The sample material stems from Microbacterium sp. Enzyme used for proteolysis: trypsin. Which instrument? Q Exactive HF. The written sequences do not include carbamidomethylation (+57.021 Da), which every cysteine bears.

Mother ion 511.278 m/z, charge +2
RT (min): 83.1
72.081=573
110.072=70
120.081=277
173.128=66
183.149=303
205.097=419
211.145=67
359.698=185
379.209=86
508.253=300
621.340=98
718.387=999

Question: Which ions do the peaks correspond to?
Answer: y3 379.209 | y4 508.253 | y5 621.340 | y6 718.387 | y6++ 359.698 | b2 205.097 | int. PI-CO 183.149 | int. PI 211.145 | Imm-V 72.081 | Imm-F 120.081

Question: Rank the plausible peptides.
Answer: FGVPIEGFR (99%)